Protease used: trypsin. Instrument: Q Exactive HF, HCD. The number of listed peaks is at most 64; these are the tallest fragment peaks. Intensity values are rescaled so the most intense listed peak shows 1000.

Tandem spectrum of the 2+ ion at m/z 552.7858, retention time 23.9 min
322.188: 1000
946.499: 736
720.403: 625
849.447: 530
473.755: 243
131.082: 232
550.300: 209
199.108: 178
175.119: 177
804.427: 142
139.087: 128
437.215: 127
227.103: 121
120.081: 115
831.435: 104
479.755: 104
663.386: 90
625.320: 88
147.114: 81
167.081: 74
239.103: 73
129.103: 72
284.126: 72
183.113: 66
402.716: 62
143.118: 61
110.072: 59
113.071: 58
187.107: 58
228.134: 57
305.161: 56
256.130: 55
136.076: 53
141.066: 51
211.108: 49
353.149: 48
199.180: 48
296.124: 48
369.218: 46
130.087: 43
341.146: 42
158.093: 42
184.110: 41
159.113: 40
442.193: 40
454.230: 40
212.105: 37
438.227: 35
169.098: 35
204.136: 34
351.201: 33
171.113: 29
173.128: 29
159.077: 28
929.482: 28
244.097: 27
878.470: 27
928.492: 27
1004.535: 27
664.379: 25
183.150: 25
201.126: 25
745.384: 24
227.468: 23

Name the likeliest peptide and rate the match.
(+57.02)-TPEGLLDFR (prob. 0.85)

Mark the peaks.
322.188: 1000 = y2
946.499: 736 = y8
720.403: 625 = y6
849.447: 530 = y7
473.755: 243 = y8 2+
131.082: 232 = a1
550.300: 209 = y4
199.108: 178 = internal PE-CO
175.119: 177 = y1
804.427: 142 = none
139.087: 128 = none
437.215: 127 = y3
227.103: 121 = internal PE
120.081: 115 = Imm-F
831.435: 104 = y7-H2O
479.755: 104 = none
663.386: 90 = y5
625.320: 88 = internal PEGLLD
147.114: 81 = none
167.081: 74 = none
239.103: 73 = none
129.103: 72 = none
284.126: 72 = internal PEG
183.113: 66 = none
402.716: 62 = none
143.118: 61 = internal GL-CO
110.072: 59 = none
113.071: 58 = none
187.107: 58 = none
228.134: 57 = a2
305.161: 56 = y2-NH3
256.130: 55 = b2
136.076: 53 = none
141.066: 51 = none
211.108: 49 = none
353.149: 48 = none
199.180: 48 = none
296.124: 48 = none
369.218: 46 = none
130.087: 43 = none
341.146: 42 = none
158.093: 42 = y1-NH3
184.110: 41 = none
159.113: 40 = none
442.193: 40 = b4
454.230: 40 = none
212.105: 37 = none
438.227: 35 = none
169.098: 35 = none
204.136: 34 = none
351.201: 33 = none
171.113: 29 = internal GL
173.128: 29 = none
159.077: 28 = b1
929.482: 28 = y8-NH3
244.097: 27 = none
878.470: 27 = none
928.492: 27 = y8-H2O
1004.535: 27 = none
664.379: 25 = none
183.150: 25 = none
201.126: 25 = none
745.384: 24 = none
227.468: 23 = none

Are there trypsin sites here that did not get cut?
Count: 0.

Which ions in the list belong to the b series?
b1, b2 and b4.

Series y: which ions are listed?
y1, y2, y3, y4, y5, y6, y7 and y8.

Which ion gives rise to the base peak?
The peak at m/z 322.188 comes from y2, that is, the last 2 residues (FR), charge 1+.